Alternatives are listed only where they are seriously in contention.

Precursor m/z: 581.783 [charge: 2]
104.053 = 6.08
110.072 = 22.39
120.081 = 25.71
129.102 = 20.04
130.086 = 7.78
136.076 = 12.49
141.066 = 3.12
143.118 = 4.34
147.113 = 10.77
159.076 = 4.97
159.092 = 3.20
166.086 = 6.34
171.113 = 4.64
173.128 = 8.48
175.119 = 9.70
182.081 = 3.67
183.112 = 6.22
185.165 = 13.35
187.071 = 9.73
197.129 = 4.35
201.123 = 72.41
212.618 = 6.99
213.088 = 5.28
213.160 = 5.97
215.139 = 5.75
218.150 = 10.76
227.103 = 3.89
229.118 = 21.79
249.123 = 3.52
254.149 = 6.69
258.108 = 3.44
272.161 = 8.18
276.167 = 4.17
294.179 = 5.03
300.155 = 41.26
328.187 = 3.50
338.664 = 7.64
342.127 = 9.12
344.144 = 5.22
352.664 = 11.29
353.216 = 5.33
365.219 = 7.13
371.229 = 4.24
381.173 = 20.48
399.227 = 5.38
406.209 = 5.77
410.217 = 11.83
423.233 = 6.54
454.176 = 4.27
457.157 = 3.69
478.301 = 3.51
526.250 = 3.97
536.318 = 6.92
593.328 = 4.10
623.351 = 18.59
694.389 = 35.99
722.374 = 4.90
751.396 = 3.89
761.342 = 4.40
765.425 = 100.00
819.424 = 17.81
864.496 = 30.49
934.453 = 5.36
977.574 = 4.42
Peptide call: DLDPEDIAFK
Estimated confidence: confident
Modified residues: none
Molecular formula: C52H79N11O19
Calculated monoisotopic mass: 1161.5554 Da
Backbone bonds with an ion: 8 of 9
From protein: Translation machinery-associated protein 7 (TMA7, Q3E764)
Protein positions: 21-30
Organism: Saccharomyces cerevisiae
Peptide ends: one end was not made by the enzyme
Order not fixed by the main ion series: D1-L2
Annotated peaks:
- a2, 201.123
- internal DIA, 300.155
- Imm-F, 120.081
- b2, 229.118
- y1-H2O, 129.102
- y7, 819.424
- y7++, 410.217
- y1, 147.113
- internal DPE, 342.127
- y1-NH3, 130.086
- y3, 365.219
- y8, 934.453
- b3, 344.144
- y2, 294.179
- y6, 722.374
- y5, 593.328
- internal PEDIA, 526.250
- internal DPED, 457.157
- y4, 478.301

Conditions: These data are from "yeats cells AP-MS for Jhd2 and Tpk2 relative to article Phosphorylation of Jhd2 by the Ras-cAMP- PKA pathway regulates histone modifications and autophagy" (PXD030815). Sampled organism(s): Saccharomyces cerevisiae. Recorded for this sample: material: affinity-purified protein complexes from cell lysate; medium: YPD rich medium; time: grown to OD600 1.0; extract: anti-FLAG or IgG bead affinity purification, on-bead trypsin digest. Protease: trypsin. Run on Q Exactive HF, fragmented with HCD.